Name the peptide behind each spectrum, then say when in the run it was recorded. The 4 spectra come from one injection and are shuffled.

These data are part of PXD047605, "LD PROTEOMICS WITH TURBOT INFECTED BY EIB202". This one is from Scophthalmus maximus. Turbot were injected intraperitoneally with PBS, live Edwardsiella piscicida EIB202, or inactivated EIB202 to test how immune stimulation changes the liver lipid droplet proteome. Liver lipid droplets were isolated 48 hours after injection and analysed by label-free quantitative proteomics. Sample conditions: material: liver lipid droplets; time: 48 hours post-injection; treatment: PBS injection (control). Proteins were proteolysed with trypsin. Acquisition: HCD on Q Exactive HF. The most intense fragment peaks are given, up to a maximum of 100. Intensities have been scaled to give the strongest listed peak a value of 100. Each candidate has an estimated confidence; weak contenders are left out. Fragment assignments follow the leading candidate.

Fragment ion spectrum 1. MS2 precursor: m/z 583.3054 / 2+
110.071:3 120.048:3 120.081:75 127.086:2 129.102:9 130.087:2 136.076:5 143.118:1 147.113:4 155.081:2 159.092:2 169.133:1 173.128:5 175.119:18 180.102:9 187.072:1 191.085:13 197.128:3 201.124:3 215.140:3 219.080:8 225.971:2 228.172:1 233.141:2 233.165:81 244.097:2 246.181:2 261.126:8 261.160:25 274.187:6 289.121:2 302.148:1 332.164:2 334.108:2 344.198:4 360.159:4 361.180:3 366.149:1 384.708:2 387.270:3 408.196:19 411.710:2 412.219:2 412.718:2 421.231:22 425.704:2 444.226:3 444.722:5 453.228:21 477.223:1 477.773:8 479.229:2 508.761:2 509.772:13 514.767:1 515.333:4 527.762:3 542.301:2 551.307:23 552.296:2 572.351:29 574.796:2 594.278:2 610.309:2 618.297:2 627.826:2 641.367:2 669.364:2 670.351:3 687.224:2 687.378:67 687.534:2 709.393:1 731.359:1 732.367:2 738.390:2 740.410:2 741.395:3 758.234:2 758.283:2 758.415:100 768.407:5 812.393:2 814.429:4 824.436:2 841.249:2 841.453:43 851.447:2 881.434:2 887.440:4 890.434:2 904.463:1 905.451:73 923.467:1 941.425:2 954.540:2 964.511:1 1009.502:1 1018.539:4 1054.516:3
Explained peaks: 758.415 [y7], 233.165 [a2], 120.081 [Imm-F], 905.451 [y8], 687.378 [y6], 841.453 [y8-CH4SO], 572.351 [y5], 261.160 [b2], 551.307 [parent-CH4SO(2+)], 421.231 [y8-CH4SO(2+)], 453.228 [y8(2+)], 408.196 [b3], 175.119 [y1], 509.772 [y9(2+)], 191.085 [int M(+15.99)A-CO], 261.126 [int LM(+15.99)], 219.080 [int M(+15.99)A], 477.773 [y9-CH4SO(2+)], 274.187 [y2], 515.333 [y4], 1018.539 [y9], 344.198 [b3-CH4SO], 670.351 [y6-NH3], 387.270 [y3], 741.395 [y7-NH3], 954.540 [y9-CH4SO], 332.164 [int LM(+15.99)A], 574.796 [parent-NH3(2+)], 479.229 [b4], 334.108 [int M(+15.99)AN(+0.98)], 187.072 [int AN(+0.98)]
Rank 1: FLM(+15.99)AN(+0.98)GQLVR
Posterior probability: 0.99
Elution time: 29.8 minutes

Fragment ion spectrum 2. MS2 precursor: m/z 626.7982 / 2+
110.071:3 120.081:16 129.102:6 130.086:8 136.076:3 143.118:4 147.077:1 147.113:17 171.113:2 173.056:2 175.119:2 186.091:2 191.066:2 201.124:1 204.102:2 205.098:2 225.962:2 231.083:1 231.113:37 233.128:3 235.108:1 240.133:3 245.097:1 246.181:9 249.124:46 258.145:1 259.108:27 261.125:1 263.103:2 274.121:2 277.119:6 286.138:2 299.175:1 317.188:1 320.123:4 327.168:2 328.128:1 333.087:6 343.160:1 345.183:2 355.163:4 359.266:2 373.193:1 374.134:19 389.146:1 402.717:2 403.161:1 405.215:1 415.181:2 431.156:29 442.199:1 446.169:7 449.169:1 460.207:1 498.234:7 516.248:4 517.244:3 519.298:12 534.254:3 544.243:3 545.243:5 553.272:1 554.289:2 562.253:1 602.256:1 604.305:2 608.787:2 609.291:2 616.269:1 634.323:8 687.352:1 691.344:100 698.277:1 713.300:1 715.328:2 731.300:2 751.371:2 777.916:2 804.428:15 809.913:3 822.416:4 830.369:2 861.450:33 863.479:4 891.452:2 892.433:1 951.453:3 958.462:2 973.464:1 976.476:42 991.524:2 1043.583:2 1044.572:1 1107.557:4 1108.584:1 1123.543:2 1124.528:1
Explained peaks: 691.344 [y6], 249.124 [a2], 976.476 [y9], 861.450 [y8], 431.156 [b4-H2O], 259.108 [b2-H2O], 374.134 [b3-H2O], 147.113 [y1], 120.081 [Imm-F], 804.428 [y7], 519.298 [y4], 246.181 [y2], 130.086 [y1-NH3], 634.323 [y5], 446.169 [int LGDC(+57.02)], 129.102 [y1-H2O], 333.087 [int GDC(+57.02)], 277.119 [b2], 320.123 [int FN(+0.98)G], 143.118 [int GL-CO], 544.243 [b5-H2O], 534.254 [a5], 359.266 [y3], 1123.543 [y10], 402.717 [y7(2+)], 263.103 [int FN(+0.98)], 173.056 [int N(+0.98)G], 958.462 [y9-H2O], 171.113 [int GL], 286.138 [int N(+0.98)GL], 274.121 [int C(+57.02)L], 343.160 [int N(+0.98)GLG], 373.193 [int C(+57.02)LV], 235.108 [int FN(+0.98)-CO], 389.146 [int DC(+57.02)L], 562.253 [b5], 553.272 [y10-H2O(2+)], 449.169 [b4]
Rank 1: EFN(+0.98)GLGDC(+57.02)LVK
Posterior probability: 0.99
Elution time: 41.6 minutes

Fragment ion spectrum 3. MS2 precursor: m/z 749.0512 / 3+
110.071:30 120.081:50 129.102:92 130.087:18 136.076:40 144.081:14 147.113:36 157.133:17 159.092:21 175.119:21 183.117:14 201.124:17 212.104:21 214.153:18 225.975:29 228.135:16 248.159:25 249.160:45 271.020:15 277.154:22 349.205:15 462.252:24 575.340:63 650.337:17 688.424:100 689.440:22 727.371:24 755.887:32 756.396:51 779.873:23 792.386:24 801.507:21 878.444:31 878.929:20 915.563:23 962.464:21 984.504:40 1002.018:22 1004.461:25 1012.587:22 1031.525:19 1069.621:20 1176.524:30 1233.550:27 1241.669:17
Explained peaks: 688.424 [y6], 129.102 [y1-H2O], 575.340 [y5], 120.081 [Imm-F], 147.113 [y1], 755.887 [y15(2+)], 1176.524 [b10], 1233.550 [b11], 1004.461 [b8], 248.159 [y2], 462.252 [y4], 792.386 [b6], 727.371 [y14(2+)], 915.563 [y8], 1012.587 [y9], 159.092 [Imm-W], 801.507 [y7], 212.104 [int PN], 1069.621 [y10], 130.087 [y1-NH3], 1241.669 [y12], 201.124 [int VT], 228.135 [int NL]
Rank 1: KIWC(+57.02)FGPDGN(+0.98)GPNLLIDVTK
Posterior probability: 0.98
Elution time: 68.5 minutes

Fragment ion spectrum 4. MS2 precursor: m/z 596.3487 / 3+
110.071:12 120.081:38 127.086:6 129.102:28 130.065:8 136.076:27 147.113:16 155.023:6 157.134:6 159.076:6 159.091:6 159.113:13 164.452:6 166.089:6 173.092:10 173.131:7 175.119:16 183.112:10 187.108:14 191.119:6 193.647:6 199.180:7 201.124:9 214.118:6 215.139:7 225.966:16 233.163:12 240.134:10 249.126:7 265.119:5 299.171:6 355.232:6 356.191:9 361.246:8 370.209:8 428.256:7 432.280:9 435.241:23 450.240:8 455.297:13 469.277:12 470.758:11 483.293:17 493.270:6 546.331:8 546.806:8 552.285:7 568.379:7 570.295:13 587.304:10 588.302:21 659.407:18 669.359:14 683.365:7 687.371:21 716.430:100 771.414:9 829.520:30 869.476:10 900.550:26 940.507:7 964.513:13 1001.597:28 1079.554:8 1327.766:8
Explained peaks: 716.430 [y7], 829.520 [y8], 129.102 [y1-H2O], 1001.597 [y10], 900.550 [y9], 687.371 [b8], 588.302 [b7], 659.407 [y6], 147.113 [y1], 187.108 [b2], 669.359 [b8-H2O], 159.113 [a2], 570.295 [b7-H2O], 173.092 [int AT], 869.476 [b10-H2O], 240.134 [b3-H2O], 183.112 [int VT-H2O], 356.191 [int GLNA], 432.280 [y4], 201.124 [int VT], 361.246 [y3], 546.331 [y5], 215.139 [int LT], 940.507 [b11-H2O], 173.131 [int VT-CO], 355.232 [int ALGL], 159.076 [int SA], 299.171 [int LNA]
Rank 1: VSATTGAVVTALGLNALTK
Posterior probability: 0.99
Elution time: 65.9 minutes